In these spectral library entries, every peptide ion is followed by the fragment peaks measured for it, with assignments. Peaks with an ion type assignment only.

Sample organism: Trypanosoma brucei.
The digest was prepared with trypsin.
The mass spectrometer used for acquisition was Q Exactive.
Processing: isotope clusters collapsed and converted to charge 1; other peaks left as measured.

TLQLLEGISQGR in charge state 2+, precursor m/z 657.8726
101.072 63.1% "immonium Q"
102.056 7.5% "immonium E"
143.118 7.8% "internal GI-CO"
171.114 6.6% "internal GI"
173.128 9.3% "internal IS-CO"
175.119 36.8% "y1"
187.144 76.6% "a2"
197.128 12.2% "b2-H2O"
201.124 9.4% "internal IS"
214.156 22.7% "internal LQ-CO"
215.139 28.8% "b2"
232.140 8.8% "y2"
242.149 23.0% "internal LQ"
243.134 8.4% "internal LE"
343.200 34.4% "b3"
355.236 6.3% "internal LQL"
430.227 5.2% "y8++"
447.231 38.5% "y4"
456.283 12.2% "b4"
560.317 30.4% "y5"
617.335 93.7% "y6"
728.372 8.0% "y7-H2O"
746.379 100.0% "y7"
859.466 79.7% "y8"
972.547 79.3% "y9"
1082.594 25.3% "y10-H2O"
1100.596 20.0% "y10"
How sure: 0.99

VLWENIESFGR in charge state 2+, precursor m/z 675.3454
102.056 12.8% "immonium E"
120.081 61.5% "immonium F"
159.092 100.0% "immonium W"
175.119 42.0% "y1"
185.165 39.9% "a2"
213.160 19.8% "b2"
232.140 8.1% "y2"
330.166 11.2% "internal IES"
357.176 7.4% "internal ENI"
466.242 20.6% "y4"
595.285 38.6% "y5"
708.369 21.3% "y6"
822.410 54.4% "y7"
951.456 56.1% "y8"
1120.511 7.1% "y9-NH3"
1137.535 61.0% "y9"
How sure: 0.99

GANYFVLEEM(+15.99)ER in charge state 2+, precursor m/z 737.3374
101.072 28.2% "a2"
102.056 11.6% "immonium E"
120.081 34.8% "immonium F"
129.066 32.6% "b2"
136.076 100.0% "immonium Y"
175.120 39.7% "y1"
243.110 54.1% "b3"
378.177 30.7% "a4"
406.172 24.7% "b4"
425.183 15.0% "internal NYF"
451.197 16.4% "y3"
516.240 15.2% "y4-CH4SO"
536.212 12.1% "b5-NH3"
580.238 24.9% "y4"
607.284 20.6% "y9-H2O++"
645.286 37.0% "y5-CH4SO"
709.282 42.3% "y5"
758.369 84.0% "y6-CH4SO"
822.368 94.9% "y6"
857.439 84.6% "y7-CH4SO"
921.437 85.3% "y7"
1004.507 93.8% "y8-CH4SO"
1068.507 61.2% "y8"
1167.566 16.0% "y9-CH4SO"
1231.563 10.2% "y9"
How sure: 0.99

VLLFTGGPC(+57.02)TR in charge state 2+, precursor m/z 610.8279
120.081 59.7% "immonium F"
159.077 8.2% "internal TG"
175.120 37.2% "y1"
185.165 96.5% "a2"
199.181 11.6% "internal LL-CO"
213.160 95.9% "b2"
227.176 5.3% "internal LL"
233.165 13.9% "internal LF-CO"
261.160 14.2% "internal LF"
326.244 14.3% "b3"
533.253 9.4% "y4"
590.268 9.2% "y5"
647.293 58.8% "y6"
748.339 100.0% "y7"
895.411 96.7% "y8"
1008.492 66.1% "y9"
How sure: 0.99

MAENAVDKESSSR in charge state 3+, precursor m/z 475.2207
102.056 14.4% "immonium E"
104.053 69.4% "immonium M"
158.093 8.5% "y1-NH3"
175.090 45.3% "a2"
175.119 14.0% "y1"
203.085 18.6% "b2"
297.120 8.0% "internal AEN-H2O"
315.130 18.7% "internal AEN"
386.168 15.6% "internal AENA"
436.215 34.7% "y4"
565.257 31.9% "y5"
602.288 16.8% "y11-H2O++"
638.295 4.7% "y12-NH3++"
693.356 36.8% "y6"
808.381 76.2% "y7"
907.449 41.3% "y8"
978.489 28.5% "y9"
1075.506 11.5% "y10-NH3"
1092.526 47.9% "y10"
1204.559 17.2% "y11-NH3"
1221.573 43.4% "y11"
1292.614 100.0% "y12"
How sure: 0.99